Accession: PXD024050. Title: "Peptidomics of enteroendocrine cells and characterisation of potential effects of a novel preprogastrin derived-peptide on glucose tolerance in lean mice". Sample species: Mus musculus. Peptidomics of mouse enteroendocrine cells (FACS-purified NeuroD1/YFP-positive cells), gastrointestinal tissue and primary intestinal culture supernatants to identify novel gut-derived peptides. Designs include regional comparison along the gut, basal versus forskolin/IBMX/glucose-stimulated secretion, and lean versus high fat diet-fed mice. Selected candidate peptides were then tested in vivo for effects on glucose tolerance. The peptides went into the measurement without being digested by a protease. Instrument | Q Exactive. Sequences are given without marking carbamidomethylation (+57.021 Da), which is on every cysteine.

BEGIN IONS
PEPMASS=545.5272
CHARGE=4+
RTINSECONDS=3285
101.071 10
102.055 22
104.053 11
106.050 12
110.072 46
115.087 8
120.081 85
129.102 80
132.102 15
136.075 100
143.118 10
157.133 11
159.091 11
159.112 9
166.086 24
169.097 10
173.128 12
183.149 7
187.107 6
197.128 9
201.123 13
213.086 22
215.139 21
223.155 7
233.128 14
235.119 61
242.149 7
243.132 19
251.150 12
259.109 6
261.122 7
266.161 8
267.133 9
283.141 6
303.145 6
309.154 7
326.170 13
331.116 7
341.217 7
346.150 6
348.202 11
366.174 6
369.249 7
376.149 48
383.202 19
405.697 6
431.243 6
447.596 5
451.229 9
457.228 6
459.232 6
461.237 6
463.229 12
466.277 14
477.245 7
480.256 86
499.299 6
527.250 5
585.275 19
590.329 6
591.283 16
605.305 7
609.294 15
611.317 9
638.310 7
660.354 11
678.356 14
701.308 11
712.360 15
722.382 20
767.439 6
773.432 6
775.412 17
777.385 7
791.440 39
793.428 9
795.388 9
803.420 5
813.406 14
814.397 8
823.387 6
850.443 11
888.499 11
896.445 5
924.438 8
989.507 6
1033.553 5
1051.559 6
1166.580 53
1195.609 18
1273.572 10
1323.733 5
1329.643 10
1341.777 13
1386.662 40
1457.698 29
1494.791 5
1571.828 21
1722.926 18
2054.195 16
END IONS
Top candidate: KHSLPDLPYDYGALEPHIN
Assignment confidence: secure
Theoretical neutral mass: 2178.0746 Da
Mass error: +2.3 ppm
Backbone bonds with an ion: 13 of 18
Protein: Superoxide dismutase [Mn], mitochondrial (Sod2, P09671)
Residues: 25-43
Protein's organism: Mus musculus
Neutral mass: 2178.080 Da
Residues the ladder does not order: K1-H2, S3-L4, P5-D6, H17-N19
Assigned peaks: 102.055 (imm(E)), 110.072 (imm(H)), 136.075 (imm(Y)), 242.149 (internal GAL), 266.161 (b2), 326.170 (internal LPD), 348.202 (internal PHI), 366.174 (y3-NH3), 376.149 (internal PYD), 383.202 (y3), 463.229 (y4-NH3), 466.277 (b4), 477.245 (internal LEPH), 480.256 (y4), 591.283 (y5-H2O), 609.294 (y5), 660.354 (b6-H2O), 678.356 (b6), 701.308 (internal PDLPYD), 722.382 (y6), 773.432 (b7-H2O), 775.412 (y7-H2O), 777.385 (b14-NH3 2+), 791.440 (b7), 793.428 (y7), 850.443 (y8), 888.499 (b8), 1033.553 (b9-H2O), 1051.559 (b9), 1166.580 (b10), 1273.572 (y11-H2O), 1329.643 (b11), 1386.662 (b12), 1457.698 (b13)